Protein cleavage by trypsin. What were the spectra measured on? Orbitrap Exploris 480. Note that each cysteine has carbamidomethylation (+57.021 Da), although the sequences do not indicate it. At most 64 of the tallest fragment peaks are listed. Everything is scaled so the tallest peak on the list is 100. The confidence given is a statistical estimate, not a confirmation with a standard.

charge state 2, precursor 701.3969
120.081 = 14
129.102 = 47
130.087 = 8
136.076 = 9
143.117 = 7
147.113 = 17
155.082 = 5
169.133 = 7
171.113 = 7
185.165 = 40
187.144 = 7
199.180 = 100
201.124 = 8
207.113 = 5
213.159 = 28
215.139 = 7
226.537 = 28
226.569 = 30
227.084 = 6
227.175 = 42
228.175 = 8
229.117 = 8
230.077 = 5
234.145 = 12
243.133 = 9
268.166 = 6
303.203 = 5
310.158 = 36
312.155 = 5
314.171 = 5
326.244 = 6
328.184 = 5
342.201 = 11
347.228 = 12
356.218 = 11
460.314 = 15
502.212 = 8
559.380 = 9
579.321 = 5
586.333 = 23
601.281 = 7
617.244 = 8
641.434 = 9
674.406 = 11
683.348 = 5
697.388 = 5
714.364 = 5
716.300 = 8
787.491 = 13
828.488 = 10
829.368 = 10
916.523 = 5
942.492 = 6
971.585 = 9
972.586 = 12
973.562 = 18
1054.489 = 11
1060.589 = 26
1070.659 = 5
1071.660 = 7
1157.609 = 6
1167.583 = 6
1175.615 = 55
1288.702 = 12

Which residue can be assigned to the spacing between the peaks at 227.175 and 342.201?
Observed 115.026, residue mass 115.027, matched to aspartate (D).

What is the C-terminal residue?
K (lysine).

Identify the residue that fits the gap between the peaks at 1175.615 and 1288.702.
Between the peaks lies a gap of 113.087, matching leucine or isoleucine (L/I), for which the residue mass is 113.084.

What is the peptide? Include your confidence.
* ILDSGELDVLLSK [almost certain]

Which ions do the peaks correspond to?
129.102 (y1-H2O), 130.087 (y1-NH3), 147.113 (y1), 185.165 (internal VL-CO), 199.180 (a2), 201.124 (internal LS), 213.159 (internal VL), 215.139 (internal EL-CO), 227.175 (b2), 229.117 (internal LD), 234.145 (y2), 243.133 (internal EL), 326.244 (internal VLL), 328.184 (internal LDV), 342.201 (b3), 347.228 (y3), 460.314 (y4), 559.380 (y5), 674.406 (y6), 787.491 (y7), 916.523 (y8), 973.562 (y9), 1060.589 (y10), 1157.609 (y11-H2O), 1175.615 (y11), 1288.702 (y12)